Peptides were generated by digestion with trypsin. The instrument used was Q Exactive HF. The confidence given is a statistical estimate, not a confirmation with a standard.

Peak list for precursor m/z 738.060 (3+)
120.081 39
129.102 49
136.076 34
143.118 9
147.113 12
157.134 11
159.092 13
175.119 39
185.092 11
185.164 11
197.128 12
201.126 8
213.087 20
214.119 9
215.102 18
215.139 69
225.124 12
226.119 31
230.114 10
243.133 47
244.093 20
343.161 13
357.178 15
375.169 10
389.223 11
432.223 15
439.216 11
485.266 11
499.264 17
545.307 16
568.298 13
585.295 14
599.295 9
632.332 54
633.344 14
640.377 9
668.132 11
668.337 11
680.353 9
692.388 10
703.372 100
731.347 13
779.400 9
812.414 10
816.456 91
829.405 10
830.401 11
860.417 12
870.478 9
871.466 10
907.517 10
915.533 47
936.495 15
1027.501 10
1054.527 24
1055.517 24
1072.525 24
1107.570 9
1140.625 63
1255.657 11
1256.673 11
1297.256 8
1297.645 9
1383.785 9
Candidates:
1. ELVDQIMKDPQVLASLQER	near certain, 99%
PTMs: none | Chemical formula: C95H162N26O32S | Theoretical neutral mass: 2211.1569 Da | Explained intensity: 66% | Measured neutral mass: 2211.158 Da
Identified fragments:
120.081 39 ?
129.102 49 ?
136.076 34 ?
143.118 9 ?
147.113 12 ?
157.134 11 ?
159.092 13 ?
175.119 39 y1+
185.092 11 int DP-CO
185.164 11 ?
197.128 12 ?
201.126 8 ?
213.087 20 int DP
214.119 9 ?
215.102 18 int VD
215.139 69 a2+
225.124 12 b2-H2O+
226.119 31 int PQ
230.114 10 ?
243.133 47 b2+
244.093 20 int DQ
343.161 13 int VDQ
357.178 15 int DQI
375.169 10 int MKD
389.223 11 ?
432.223 15 y3+
439.216 11 b4-H2O+
485.266 11 ?
499.264 17 ?
545.307 16 y4+
568.298 13 ?
585.295 14 b5+
599.295 9 ?
632.332 54 y5+
633.344 14 ?
640.377 9 ?
668.132 11 ?
668.337 11 ?
680.353 9 b6-H2O+
692.388 10 y12++
703.372 100 y6+
731.347 13 ?
779.400 9 ?
812.414 10 ?
816.456 91 y7+
829.405 10 b7+
830.401 11 b7+ 13C
860.417 12 ?
870.478 9 ?
871.466 10 ?
907.517 10 ?
915.533 47 y8+
936.495 15 ?
1027.501 10 ?
1054.527 24 b9-H2O+
1055.517 24 b9-NH3+
1072.525 24 b9+
1107.570 9 ?
1140.625 63 y10+
1255.657 11 y11+
1256.673 11 ?
1297.256 8 ?
1297.645 9 b11+
1383.785 9 y12+